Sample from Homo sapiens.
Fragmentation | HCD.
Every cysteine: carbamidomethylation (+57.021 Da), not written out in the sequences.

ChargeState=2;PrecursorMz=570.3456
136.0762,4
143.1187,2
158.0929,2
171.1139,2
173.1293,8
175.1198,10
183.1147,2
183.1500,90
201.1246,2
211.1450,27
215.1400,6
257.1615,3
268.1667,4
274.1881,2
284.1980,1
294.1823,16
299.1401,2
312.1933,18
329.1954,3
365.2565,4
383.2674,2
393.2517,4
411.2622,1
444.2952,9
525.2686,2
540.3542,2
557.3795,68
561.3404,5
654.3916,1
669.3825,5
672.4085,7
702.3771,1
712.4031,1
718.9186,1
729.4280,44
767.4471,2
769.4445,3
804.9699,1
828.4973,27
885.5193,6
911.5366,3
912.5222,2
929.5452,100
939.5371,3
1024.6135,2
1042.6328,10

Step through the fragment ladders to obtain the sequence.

Taking the precursor at m/z 570.3456 with its charge of 2+, we get a neutral mass of 1138.677 Da.

y series (read from the C-terminus; start 19.018, water plus a proton):
y1 175.1198: +156.1020 = R
y2 274.1881: +99.0683 = V
y4 444.2952: +170.1071 = a gap that could be A + V, or G + L/I
y5 557.3795: +113.0843 = L/I
y6 672.4085: +115.0290 = D
y7 729.4280: +57.0195 = G
y8 828.4973: +99.0693 = V
y9 929.5452: +101.0479 = T
y10 1042.6328: +113.0876 = L/I
Delta (MH+ - last y): 97.05 = P

b ladder, read from the N-terminal end, beginning with a proton (1.007):
b2 211.1450: +210.1377 = a gap that could be L/I + P
b3 312.1933: +101.0483 = T
b4 411.2622: +99.0689 = V

Putting the steps together: PLTVGDL<170.1071>VR. This is not a full sequence. Mass does not tell L from I, so L stands for either.

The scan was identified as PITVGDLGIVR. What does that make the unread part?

Gap 170.1071 -> GI (170.106)
The peptide's calculated mass is 1138.671 Da.

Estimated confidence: very strong, 99%
Peak assignments:
m/z 143.1187: internal LG-CO
m/z 158.0929: y1-NH3
m/z 171.1139: internal LG
m/z 173.1293: internal TV-CO
m/z 175.1198: y1
m/z 183.1147: internal TV-H2O
m/z 183.1500: a2
m/z 201.1246: internal TV
m/z 211.1450: b2
m/z 215.1400: internal IT
m/z 257.1615: y2-NH3
m/z 274.1881: y2
m/z 284.1980: a3
m/z 294.1823: b3-H2O
m/z 312.1933: b3
m/z 383.2674: a4
m/z 393.2517: b4-H2O
m/z 411.2622: b4
m/z 444.2952: y4
m/z 540.3542: y5-NH3
m/z 557.3795: y5
m/z 561.3404: parent-H2O(2+)
m/z 654.3916: y6-H2O
m/z 672.4085: y6
m/z 712.4031: y7-NH3
m/z 729.4280: y7
m/z 828.4973: y8
m/z 911.5366: y9-H2O
m/z 912.5222: y9-NH3
m/z 929.5452: y9
m/z 1024.6135: y10-H2O
m/z 1042.6328: y10